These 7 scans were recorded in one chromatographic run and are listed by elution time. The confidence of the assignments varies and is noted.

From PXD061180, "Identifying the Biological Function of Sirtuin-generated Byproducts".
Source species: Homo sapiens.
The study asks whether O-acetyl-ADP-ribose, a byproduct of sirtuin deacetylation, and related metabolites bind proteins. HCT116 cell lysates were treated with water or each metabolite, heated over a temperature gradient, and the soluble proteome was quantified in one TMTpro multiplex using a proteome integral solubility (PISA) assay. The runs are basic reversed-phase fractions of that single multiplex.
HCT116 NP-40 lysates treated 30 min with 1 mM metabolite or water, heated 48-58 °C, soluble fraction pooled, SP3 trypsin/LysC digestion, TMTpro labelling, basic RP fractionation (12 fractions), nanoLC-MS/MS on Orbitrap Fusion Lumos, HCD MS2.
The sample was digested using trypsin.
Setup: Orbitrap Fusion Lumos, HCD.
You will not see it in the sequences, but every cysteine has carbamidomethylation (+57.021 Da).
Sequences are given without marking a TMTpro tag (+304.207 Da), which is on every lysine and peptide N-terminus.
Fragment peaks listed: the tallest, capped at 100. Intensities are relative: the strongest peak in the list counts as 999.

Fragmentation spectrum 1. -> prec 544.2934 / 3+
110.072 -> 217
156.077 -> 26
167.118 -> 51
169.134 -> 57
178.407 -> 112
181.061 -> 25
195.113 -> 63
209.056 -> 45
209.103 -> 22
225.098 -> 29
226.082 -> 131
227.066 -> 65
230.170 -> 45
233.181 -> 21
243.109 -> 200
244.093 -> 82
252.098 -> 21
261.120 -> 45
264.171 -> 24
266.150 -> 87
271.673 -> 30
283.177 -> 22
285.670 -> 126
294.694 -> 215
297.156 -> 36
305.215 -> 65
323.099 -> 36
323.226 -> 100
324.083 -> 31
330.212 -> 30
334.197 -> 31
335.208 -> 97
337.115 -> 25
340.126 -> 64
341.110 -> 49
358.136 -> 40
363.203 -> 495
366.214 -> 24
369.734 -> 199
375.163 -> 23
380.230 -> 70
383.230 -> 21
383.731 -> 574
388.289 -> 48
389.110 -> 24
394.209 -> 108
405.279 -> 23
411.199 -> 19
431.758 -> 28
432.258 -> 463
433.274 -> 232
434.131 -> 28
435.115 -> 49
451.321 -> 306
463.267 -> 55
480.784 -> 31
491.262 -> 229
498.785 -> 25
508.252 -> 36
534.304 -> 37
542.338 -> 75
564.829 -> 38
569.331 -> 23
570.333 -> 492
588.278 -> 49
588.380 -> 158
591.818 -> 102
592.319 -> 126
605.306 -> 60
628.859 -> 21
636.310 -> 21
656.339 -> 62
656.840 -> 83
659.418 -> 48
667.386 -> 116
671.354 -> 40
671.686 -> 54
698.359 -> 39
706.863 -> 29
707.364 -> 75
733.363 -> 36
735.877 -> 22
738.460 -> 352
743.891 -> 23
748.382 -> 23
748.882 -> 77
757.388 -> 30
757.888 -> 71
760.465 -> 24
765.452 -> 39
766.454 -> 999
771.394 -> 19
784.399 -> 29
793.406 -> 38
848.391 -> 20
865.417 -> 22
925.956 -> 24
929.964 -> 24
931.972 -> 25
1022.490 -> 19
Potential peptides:
* QHPVPPPAQNQN (prob. 0.99)
Annotated peaks:
- 110.072: H immonium
- 167.118: internal-PP-CO
- 195.113: internal-PP
- 243.109: y2-H2O
- 244.093: y2-NH3
- 261.120: y2
- 266.150: internal-PPA
- 285.670: b2++
- 297.156: internal-PAQ
- 305.215: cleaved tag
- 334.197: b3++
- 358.136: y3-NH3
- 363.203: internal-PPPA
- 375.163: y3
- 383.731: b4++
- 394.209: internal-PPAQ
- 405.279: a1
- 411.199: internal-PAQN
- 432.258: b5++
- 433.274: b1
- 480.784: b6++
- 491.262: internal-PPPAQ
- 508.252: internal-PPAQN
- 542.338: a2
- 564.829: b8++
- 570.333: b2
- 605.306: internal-PPPAQN
- 628.859: b9++
- 636.310: internal-PPAQNQ
- 667.386: b3
- 738.460: a4
- 766.454: b4
- 848.391: y8-NH3
- 865.417: y8

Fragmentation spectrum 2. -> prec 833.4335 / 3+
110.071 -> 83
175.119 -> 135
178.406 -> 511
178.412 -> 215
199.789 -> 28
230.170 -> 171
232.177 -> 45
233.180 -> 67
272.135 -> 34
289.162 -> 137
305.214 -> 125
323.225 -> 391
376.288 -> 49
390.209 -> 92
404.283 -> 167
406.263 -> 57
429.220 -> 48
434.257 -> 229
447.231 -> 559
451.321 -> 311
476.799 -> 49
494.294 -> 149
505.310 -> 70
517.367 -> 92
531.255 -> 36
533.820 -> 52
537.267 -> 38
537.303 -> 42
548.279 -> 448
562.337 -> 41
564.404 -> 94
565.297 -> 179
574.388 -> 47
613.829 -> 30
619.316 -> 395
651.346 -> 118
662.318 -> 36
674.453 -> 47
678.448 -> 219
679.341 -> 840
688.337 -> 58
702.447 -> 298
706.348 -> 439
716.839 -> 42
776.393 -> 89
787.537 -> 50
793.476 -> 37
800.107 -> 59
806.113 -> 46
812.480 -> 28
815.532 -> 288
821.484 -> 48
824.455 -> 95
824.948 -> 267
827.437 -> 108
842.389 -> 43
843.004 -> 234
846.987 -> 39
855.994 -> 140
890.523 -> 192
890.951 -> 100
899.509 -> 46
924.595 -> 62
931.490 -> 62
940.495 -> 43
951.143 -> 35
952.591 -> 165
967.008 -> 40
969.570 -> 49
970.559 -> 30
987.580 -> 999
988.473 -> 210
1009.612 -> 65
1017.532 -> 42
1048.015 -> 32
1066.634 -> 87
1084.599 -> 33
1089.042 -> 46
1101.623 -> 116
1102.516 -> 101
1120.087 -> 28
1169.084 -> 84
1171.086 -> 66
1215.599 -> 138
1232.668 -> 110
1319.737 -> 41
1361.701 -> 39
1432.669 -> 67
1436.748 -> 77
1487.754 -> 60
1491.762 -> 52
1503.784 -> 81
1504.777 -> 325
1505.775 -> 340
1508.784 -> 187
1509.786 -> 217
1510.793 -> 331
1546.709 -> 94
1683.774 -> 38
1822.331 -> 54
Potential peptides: no confident match

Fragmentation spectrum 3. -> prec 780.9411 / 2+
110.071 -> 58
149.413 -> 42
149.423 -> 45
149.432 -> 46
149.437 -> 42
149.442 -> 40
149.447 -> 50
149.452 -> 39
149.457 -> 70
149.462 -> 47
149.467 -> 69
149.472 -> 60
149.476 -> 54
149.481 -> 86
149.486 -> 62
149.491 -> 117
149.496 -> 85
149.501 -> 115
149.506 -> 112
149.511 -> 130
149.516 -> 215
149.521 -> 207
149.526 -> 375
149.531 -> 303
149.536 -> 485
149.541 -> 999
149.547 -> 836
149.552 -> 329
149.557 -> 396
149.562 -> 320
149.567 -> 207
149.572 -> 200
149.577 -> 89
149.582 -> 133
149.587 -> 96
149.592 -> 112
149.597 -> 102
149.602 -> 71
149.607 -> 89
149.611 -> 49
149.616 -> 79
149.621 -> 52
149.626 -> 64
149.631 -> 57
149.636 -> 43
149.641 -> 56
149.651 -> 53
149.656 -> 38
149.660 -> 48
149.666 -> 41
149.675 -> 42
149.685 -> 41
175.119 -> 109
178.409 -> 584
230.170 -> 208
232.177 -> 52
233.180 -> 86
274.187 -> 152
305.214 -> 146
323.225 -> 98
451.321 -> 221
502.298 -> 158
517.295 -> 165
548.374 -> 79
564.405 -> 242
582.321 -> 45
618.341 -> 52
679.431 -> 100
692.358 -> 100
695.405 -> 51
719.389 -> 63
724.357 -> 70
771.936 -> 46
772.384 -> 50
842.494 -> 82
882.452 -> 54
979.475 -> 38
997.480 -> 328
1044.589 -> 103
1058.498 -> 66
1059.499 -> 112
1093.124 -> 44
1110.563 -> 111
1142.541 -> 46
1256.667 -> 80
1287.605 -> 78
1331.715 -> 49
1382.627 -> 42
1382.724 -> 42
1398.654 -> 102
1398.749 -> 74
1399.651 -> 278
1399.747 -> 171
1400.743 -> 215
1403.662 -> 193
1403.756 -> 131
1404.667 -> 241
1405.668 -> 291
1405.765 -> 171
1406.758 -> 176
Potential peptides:
* PDTTYDIK (prob. 0.85)
Annotated peaks:
- 305.214: cleaved tag
- 451.321: y1
- 517.295: b2
- 564.405: y2
- 618.341: b3
- 679.431: y3
- 719.389: b4
- 771.936: parent-H2O++
- 842.494: y4
- 882.452: b5
- 979.475: b6-H2O
- 997.480: b6
- 1044.589: y6
- 1110.563: b7

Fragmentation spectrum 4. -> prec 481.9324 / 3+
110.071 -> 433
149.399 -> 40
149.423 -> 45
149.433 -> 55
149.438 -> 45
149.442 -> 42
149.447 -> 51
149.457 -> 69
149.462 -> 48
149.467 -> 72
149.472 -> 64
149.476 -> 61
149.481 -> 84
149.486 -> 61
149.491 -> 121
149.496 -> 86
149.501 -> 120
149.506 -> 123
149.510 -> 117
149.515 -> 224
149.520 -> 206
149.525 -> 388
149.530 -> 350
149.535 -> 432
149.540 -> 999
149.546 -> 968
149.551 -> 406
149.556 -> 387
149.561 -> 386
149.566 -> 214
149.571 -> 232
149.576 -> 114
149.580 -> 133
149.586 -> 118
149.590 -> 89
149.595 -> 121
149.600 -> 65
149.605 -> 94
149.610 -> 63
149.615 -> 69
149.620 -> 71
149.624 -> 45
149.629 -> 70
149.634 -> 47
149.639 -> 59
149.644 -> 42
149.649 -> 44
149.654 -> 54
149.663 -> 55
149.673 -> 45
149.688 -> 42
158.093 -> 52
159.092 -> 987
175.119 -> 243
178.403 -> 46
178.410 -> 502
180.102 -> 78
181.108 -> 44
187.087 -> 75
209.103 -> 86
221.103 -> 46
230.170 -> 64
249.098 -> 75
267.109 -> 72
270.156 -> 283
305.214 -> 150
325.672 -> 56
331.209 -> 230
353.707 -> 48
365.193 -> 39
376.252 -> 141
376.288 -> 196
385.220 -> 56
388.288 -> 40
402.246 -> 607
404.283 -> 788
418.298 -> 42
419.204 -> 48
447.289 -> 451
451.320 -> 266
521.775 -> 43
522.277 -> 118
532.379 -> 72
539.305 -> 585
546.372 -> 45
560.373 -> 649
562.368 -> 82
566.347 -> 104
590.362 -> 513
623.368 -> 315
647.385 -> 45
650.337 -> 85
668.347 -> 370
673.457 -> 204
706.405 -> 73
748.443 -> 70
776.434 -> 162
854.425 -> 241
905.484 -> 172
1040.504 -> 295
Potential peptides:
* VWWEHAGVR (prob. 0.99)
Annotated peaks:
- 110.071: H immonium
- 158.093: y1-NH3
- 159.092: W immonium
- 175.119: y1
- 270.156: y5++
- 305.214: cleaved tag
- 325.672: y6-H2O++
- 331.209: y3
- 365.193: internal-HAGV
- 376.288: a1
- 385.220: y4-NH3
- 402.246: y4
- 404.283: b1
- 419.204: y7-NH3++
- 521.775: b5++
- 522.277: y5-NH3
- 539.305: y5
- 562.368: a2
- 590.362: b2
- 650.337: y6-H2O
- 668.347: y6
- 748.443: a3
- 776.434: b3
- 854.425: y7
- 905.484: b4
- 1040.504: y8

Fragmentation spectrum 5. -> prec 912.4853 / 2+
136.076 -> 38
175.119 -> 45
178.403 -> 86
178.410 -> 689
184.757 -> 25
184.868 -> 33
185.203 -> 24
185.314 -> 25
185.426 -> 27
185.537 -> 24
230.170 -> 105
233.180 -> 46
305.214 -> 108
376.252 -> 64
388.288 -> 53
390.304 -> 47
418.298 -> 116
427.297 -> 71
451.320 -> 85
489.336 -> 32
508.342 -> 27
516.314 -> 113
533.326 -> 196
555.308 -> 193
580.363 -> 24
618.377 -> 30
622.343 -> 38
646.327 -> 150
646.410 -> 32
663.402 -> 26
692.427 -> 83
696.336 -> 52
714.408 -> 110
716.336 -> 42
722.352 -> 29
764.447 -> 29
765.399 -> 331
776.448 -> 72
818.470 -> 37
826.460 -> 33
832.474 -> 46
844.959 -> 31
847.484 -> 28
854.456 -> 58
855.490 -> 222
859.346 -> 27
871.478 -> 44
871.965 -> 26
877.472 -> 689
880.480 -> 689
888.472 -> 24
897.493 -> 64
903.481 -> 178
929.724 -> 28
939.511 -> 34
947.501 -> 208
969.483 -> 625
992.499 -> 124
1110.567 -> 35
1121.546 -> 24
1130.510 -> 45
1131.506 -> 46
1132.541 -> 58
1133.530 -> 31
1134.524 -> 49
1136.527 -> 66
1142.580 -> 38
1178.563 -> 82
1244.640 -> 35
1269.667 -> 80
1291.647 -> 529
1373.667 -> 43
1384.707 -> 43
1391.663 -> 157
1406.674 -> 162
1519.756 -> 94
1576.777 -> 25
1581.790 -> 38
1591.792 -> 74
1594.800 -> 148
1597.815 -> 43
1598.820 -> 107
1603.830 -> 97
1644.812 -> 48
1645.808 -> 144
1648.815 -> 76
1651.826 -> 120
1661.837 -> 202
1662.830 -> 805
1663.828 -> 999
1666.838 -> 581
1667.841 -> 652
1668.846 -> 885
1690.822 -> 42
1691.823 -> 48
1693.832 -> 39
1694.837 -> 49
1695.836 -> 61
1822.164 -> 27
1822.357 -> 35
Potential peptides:
* LDLGEDYPSGK and a sodium ion in place of a proton (+21.982 Da), position not fixed by the fragments (prob. 0.90)
Annotated peaks:
- 136.076: Y immonium
- 305.214: cleaved tag
- 390.304: a1
- 418.298: b1
- 451.320: y1
- 508.342: y2
- 533.326: b2
- 646.327: y9++
- 646.410: b3
- 692.427: y4
- 832.474: b5
- 855.490: y5
- 903.481: parent-H2O++
- 969.483: b6
- 992.499: y6
- 1121.546: y7
- 1132.541: b7
- 1178.563: y8
- 1291.647: y9
- 1406.674: y10

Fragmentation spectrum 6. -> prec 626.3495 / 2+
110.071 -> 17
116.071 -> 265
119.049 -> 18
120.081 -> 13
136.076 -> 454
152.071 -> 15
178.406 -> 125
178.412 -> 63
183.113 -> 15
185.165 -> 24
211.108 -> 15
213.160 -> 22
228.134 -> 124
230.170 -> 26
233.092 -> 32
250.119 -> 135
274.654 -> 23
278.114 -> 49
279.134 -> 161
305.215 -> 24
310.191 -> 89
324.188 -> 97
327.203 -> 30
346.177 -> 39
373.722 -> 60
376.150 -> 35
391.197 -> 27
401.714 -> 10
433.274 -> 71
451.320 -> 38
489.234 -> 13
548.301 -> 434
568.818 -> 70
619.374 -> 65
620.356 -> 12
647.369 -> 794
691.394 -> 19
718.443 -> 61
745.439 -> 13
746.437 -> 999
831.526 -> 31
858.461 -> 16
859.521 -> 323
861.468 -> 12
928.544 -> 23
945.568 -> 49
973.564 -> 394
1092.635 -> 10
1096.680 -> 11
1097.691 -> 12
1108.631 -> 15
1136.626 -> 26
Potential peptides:
* QDVVLNYP (prob. 0.99)
Annotated peaks:
- 116.071: y1
- 136.076: Y immonium
- 185.165: internal-VL-CO
- 213.160: internal-VL
- 228.134: internal-LN
- 250.119: internal-NY-CO
- 278.114: internal-NY
- 279.134: y2
- 305.215: cleaved tag
- 327.203: internal-VLN
- 376.150: y3-NH3
- 391.197: internal-LNY
- 433.274: b1
- 489.234: y4-NH3
- 548.301: b2
- 619.374: a3
- 647.369: b3
- 718.443: a4
- 746.437: b4
- 831.526: a5
- 859.521: b5
- 945.568: a6
- 973.564: b6
- 1108.631: a7
- 1136.626: b7

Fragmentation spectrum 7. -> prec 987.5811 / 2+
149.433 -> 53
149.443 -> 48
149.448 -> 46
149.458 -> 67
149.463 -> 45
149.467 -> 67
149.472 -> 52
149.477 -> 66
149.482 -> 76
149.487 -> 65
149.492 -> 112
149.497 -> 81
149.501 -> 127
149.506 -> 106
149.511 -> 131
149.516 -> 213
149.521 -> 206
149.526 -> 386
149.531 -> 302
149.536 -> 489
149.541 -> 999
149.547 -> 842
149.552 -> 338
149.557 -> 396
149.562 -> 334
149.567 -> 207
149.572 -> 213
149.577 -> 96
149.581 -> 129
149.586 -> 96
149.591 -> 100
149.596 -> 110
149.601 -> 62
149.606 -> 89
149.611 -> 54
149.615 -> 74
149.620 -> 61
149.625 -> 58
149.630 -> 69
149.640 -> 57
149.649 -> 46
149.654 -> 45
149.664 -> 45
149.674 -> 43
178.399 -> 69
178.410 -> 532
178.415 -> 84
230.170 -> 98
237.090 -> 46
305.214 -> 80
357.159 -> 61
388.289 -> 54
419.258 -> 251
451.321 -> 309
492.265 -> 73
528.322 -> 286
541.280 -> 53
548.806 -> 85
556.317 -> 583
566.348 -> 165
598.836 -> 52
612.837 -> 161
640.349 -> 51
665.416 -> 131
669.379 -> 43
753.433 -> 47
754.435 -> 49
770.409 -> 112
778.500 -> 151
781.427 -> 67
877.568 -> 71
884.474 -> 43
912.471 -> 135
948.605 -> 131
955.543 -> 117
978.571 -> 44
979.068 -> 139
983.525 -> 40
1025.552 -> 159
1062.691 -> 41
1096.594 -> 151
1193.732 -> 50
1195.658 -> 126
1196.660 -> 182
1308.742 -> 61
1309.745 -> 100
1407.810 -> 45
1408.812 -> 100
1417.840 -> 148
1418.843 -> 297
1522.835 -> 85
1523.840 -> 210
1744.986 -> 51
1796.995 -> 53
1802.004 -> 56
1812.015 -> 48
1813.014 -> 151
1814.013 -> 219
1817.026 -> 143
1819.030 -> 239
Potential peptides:
* NHPQMIAVLVDK isolated at M+1 (prob. 0.99)
Annotated peaks:
- 305.214: cleaved tag
- 357.159: internal-PQM
- 419.258: b1
- 451.321: y1
- 528.322: a2
- 541.280: internal-PQMIA
- 556.317: b2
- 566.348: y2
- 640.349: internal-PQMIAV
- 665.416: y3
- 753.433: a4
- 754.435: a4 13C
- 778.500: y4
- 781.427: b4
- 877.568: y5
- 884.474: a5
- 912.471: b5
- 948.605: y6
- 978.571: parent-NH3++
- 979.068: parent-NH3++ 13C
- 1025.552: b6
- 1096.594: b7
- 1195.658: b8
- 1196.660: b8 13C
- 1308.742: b9
- 1309.745: b9 13C
- 1407.810: b10
- 1408.812: b10 13C
- 1417.840: y10
- 1418.843: y10 13C
- 1522.835: b11
- 1523.840: b11 13C